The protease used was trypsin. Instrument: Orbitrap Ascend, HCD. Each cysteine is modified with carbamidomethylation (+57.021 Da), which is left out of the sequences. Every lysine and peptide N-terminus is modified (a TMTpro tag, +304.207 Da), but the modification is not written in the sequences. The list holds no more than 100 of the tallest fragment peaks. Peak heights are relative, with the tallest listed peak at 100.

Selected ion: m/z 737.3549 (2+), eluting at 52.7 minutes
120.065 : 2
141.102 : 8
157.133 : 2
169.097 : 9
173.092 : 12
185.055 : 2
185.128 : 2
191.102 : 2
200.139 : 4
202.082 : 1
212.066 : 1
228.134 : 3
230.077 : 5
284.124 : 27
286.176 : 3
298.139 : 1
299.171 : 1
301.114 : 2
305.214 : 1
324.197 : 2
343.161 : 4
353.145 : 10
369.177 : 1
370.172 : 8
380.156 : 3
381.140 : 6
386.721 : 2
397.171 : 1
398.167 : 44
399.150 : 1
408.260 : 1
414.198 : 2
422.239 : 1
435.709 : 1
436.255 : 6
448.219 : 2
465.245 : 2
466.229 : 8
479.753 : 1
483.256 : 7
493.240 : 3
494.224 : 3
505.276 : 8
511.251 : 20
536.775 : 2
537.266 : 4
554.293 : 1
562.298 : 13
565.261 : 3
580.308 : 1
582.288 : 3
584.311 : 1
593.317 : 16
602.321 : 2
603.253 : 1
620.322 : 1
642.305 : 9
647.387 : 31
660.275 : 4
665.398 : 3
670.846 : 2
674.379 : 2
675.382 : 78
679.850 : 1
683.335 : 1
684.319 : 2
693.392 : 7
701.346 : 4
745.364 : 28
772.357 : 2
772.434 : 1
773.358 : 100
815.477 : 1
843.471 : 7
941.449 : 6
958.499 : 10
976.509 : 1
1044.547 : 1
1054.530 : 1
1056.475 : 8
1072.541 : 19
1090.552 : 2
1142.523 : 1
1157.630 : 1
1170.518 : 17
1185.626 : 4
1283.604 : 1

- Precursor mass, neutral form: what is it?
  It comes to 1472.695 Da, via (m/z − 1.00728) × 2.

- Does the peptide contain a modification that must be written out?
  Yes, the peptide carries phosphorylation on S2.

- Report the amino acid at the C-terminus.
  That is threonine (T).

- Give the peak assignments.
  120.07: y1, 141.10: internal PA-CO, 157.13: internal LA-CO, 169.10: internal PA, 173.09: y2-H2O, 185.13: internal LA, 191.10: y2, 200.14: internal NL-CO, 202.08: internal DN-CO, 228.13: internal NL, 230.08: internal DN, 284.12: internal PAD, 286.18: y3-H2O, 299.17: internal NLA, 301.11: internal ADN, 305.21: whole tag, 343.16: internal DNL, 398.17: internal PADN, 408.26: a1, 414.20: internal ADNL, 436.26: b1, 505.28: b2-H3PO4, 511.25: internal PADNL, 562.30: b3-H3PO4, 582.29: internal PADNLA, 603.25: b2, 660.28: b3, 675.38: b4-H3PO4, 683.34: y7-H2O, 684.32: y7-NH3, 701.35: y7, 745.36: a4, 772.43: b5-H3PO4, 773.36: b4, 843.47: b6-H3PO4, 941.45: b6, 958.50: b7-H3PO4, 1056.48: b7, 1072.54: b8-H3PO4, 1142.52: a8, 1170.52: b8, 1185.63: b9-H3PO4, 1283.60: b9

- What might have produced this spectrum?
  MS[Phospho]GLPADNLAT
How sure: 99%

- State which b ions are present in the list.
  b1, b2, b3, b4, b6, b7, b8 and b9.

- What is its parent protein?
  Pituitary adenylate cyclase-activating polypeptide type I receptor (ADCYAP1R1, P41586), residues 458 to 468.

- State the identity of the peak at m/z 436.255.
  The peak at m/z 436.255 is b1: the first residue (M), charge 1+.

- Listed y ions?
  y1, y2 and y7.